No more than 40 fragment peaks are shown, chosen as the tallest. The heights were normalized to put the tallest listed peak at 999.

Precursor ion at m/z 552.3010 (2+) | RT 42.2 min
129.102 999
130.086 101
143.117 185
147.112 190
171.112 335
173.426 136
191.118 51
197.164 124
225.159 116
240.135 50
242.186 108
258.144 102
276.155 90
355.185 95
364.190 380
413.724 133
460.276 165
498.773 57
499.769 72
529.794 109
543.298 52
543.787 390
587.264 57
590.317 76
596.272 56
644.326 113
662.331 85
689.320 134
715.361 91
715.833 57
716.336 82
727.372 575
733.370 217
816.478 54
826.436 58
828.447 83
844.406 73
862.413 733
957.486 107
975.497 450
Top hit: KIEASDALEK (confidence 99%)
Mods: none
Theoretical neutral mass: 1102.5870 Da
Precursor error: +0.4 ppm
Intensity explained: 60%
Bond coverage: 8 of 9
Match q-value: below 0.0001
Protein: Phenylalanine--tRNA ligase alpha subunit (pheS, A0A3E2VMH8)
Location: 15-24
Interpreted peaks:
- 147.112: y1
- 276.155: y2
- 460.276: y4
- 662.331: y6
- 733.370: y7
- 862.413: y8
- 975.497: y9
- 242.186: b2
- 644.326: b6
- 715.361: b7
- 828.447: b8
- 957.486: b9
- 129.102: y1-18
- 130.086: y1-17
- 258.144: y2-18
- 844.406: y8-18
- 225.159: b2-17
- 543.298: prec-18^2+
- 543.787: prec-17^2+

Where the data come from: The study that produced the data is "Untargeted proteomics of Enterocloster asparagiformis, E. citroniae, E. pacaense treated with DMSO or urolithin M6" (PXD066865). Experimental condition: material: cell lysate; treatment: vehicle (DMSO); time: 4 h. Protease for the digest: trypsin. Instrument: Orbitrap Fusion.